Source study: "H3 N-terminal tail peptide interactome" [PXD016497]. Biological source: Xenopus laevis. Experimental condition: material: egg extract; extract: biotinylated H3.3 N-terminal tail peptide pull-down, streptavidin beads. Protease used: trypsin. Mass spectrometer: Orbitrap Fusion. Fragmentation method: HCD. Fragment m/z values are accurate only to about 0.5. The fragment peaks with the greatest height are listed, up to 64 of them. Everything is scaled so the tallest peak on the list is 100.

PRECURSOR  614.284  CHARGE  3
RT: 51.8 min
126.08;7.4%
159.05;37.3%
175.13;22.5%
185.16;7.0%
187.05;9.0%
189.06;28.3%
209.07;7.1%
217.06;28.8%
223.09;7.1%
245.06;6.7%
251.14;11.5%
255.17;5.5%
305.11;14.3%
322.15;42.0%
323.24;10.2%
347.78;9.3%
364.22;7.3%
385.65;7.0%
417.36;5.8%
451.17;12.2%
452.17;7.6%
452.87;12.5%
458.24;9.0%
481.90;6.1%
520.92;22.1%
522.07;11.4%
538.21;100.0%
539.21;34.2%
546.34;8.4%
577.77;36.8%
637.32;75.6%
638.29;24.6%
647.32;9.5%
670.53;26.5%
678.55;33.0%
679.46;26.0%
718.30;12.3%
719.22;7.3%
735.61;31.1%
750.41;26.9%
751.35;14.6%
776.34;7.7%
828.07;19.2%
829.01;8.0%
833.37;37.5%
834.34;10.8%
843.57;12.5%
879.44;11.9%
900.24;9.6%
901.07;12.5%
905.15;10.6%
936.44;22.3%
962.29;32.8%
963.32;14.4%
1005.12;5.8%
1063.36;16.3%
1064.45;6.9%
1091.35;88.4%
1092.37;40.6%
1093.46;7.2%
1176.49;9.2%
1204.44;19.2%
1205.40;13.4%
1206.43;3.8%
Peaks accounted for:
159.05  a2
175.13  y1
187.05  b2
305.11  y2-NH3
322.15  y2
417.36  b7²⁺
451.17  y3
458.24  b4
481.90  b8²⁺
538.21  y4
539.21  y4 isotope
546.34  b9²⁺
637.32  y5
638.29  y5 isotope
718.30  b6
719.22  b6 isotope
750.41  y6
751.35  y6 isotope
828.07  y13²⁺
833.37  b7
834.34  b7 isotope
879.44  y7
962.29  b8
963.32  b8 isotope
1091.35  b9
1092.37  b9 isotope
1204.44  b10
1205.40  b10 isotope
Leading candidate: SVDRMEDEELVSEFR (firm)
Monoisotopic mass: 1839.8309 Da; Matched intensity: 60%; Bond coverage: 11 of 14; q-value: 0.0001; Protein match: acetyl-CoA carboxylase (LOC108715603, A0A1L8HZX3); Protein positions: 1397-1411; Neutral mass: 1839.830 Da; Residues the ladder does not order: S1-V2, D3-R4, M5-E6